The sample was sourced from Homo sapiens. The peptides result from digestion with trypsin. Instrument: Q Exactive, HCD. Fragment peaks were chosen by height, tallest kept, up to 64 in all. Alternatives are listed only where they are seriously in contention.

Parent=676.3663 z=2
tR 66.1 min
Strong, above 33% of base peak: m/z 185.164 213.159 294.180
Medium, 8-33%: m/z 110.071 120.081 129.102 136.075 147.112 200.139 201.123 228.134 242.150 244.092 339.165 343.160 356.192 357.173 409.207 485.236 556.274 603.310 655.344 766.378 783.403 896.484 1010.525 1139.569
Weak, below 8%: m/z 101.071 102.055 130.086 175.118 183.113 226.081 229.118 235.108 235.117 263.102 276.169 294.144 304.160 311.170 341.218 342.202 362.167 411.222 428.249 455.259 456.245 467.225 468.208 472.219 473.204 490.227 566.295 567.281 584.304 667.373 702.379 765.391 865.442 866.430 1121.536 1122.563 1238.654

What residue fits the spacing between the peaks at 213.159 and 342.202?
The step is 129.043; glutamate (E) has residue mass 129.043 and matches it.

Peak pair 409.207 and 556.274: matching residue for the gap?
Taking the difference yields 147.067, in agreement with phenylalanine (F), residue mass 147.068.

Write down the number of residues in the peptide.
The peptide is 11 residues long.

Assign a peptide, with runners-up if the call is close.
1) IVENIQVFDFK (0.99)

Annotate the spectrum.
mz,ion
147.11,y_1
294.18,y_2
409.21,y_3
556.27,y_4
655.34,y_5
783.40,y_6
896.48,y_7
1010.53,y_8
1139.57,y_9
213.16,b_2
342.20,b_3
456.25,b_4
129.10,y_1-H2O
130.09,y_1-NH3
276.17,y_2-H2O
765.39,y_6-H2O
766.38,y_6-NH3
185.16,a_2
428.25,a_4
200.14,int. NI-CO
201.12,int. VE-CO
226.08,int. EN-H2O
228.13,int. NI
229.12,int. VE
235.11,int. FD-CO
242.15,int. IQ
244.09,int. EN
263.10,int. FD
339.17,int. ENI-H2O
341.22,int. IQV
343.16,int. VEN
356.19,int. NIQ
357.17,int. ENI
362.17,int. VFD
455.26,int. NIQV
485.24,int. ENIQ
490.23,int. QVFD
101.07,immonium Q
102.06,immonium E
120.08,immonium F

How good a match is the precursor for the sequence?
-0.2 ppm, based on a calculated m/z of 676.3665.

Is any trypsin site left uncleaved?
Missed sites: 0.

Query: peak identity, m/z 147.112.
Peak at m/z 147.112, assigned y_1: the last residue (K), charge 1+.